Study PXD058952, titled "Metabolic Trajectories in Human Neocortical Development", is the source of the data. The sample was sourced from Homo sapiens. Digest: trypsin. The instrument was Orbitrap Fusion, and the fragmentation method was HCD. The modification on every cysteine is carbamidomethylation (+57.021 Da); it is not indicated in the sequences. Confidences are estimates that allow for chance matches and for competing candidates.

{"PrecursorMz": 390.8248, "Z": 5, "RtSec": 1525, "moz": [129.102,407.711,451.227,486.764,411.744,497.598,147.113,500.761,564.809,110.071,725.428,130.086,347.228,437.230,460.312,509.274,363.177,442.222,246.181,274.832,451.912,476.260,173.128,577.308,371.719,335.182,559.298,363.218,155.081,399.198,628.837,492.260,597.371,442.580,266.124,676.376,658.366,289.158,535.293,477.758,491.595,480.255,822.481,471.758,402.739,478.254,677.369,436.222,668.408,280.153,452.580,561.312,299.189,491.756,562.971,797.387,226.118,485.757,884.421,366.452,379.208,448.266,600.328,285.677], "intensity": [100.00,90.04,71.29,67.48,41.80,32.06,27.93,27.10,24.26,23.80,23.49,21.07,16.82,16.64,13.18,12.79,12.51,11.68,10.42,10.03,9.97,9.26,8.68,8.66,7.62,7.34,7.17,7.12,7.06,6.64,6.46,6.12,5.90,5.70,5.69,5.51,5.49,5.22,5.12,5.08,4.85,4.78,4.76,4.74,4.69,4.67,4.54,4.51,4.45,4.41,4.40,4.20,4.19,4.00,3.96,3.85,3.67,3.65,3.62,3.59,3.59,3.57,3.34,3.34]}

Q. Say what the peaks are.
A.
110.071: immonium H
129.102: y1-H2O
130.086: y1-NH3
147.113: y1
155.081: int PG
226.118: int PGA
246.181: y2
266.124: int GAH
274.832: y8+++
285.677: b5++
299.189: y5++
347.228: y3
363.177: int PGAH
363.218: y7++
379.208: int GAHL
399.198: b7-NH3++
402.739: y8-H2O++
407.711: b7++
411.744: y8++
442.222: b8-H2O++
451.227: b8++
451.912: b13+++
460.312: y4
476.260: int PGAHL
491.756: b9-H2O++
497.598: b14+++
500.761: b9++
535.293: b15+++
564.809: b10++
577.308: int PGAHLT
597.371: y5
668.408: y6
677.369: b13++
725.428: y7
797.387: b7-NH3
822.481: y8
884.421: b8-NH3

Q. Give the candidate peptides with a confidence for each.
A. RAVSREDSVKPGAHLTVK
Est. probability: 0.99

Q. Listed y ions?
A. y1, y2, y3, y4, y5, y6, y7 and y8.

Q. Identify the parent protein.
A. Heterogeneous nuclear ribonucleoprotein A3 (HNRNPA3, P51991), residues 109 to 126.